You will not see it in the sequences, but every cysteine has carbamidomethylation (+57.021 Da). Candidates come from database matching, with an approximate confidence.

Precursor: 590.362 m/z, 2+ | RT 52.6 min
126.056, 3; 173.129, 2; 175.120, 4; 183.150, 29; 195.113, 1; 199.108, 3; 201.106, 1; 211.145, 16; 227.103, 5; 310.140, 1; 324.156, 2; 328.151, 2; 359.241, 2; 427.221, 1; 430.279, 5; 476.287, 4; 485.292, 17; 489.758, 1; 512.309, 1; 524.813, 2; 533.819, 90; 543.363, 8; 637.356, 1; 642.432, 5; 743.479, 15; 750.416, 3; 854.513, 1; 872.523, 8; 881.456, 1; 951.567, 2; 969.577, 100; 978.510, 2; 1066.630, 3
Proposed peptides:
* LPPETVLAALR: 0.99
PTMs: none | Elemental formula: C54H94N14O15 | Share of listed intensity explained: 96% | Backbone bonds with an ion: 9 of 10 | Protein match: Probable methyltransferase-like protein 25 (METTL25, Q8N6Q8) | Location: 53-63 | Species: Homo sapiens | Measured neutral mass: 1178.709 Da
Identified fragments:
ion	m/z
y(1)	175.120
y(3)	359.241
y(4)	430.279
y(5)	543.363
y(6)	642.432
y(7)	743.479
y(8)	872.523
y(9)	969.577
y(9) 2+	485.292
y(10)	1066.630
y(10) 2+	533.819
b(2)	211.145
b(6)	637.356
y(8)-H2O	854.513
y(9)-H2O	951.567
y(9)-H2O 2+	476.287
y(10)-H2O 2+	524.813
a(2)	183.150
int. PP	195.113
int. PE-CO	199.108
int. PE	227.103
int. PET-H2O	310.140
int. PPE	324.156
int. PET	328.151
int. PETV	427.221

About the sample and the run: The sample is from Homo sapiens. How were the ions fragmented? By HCD.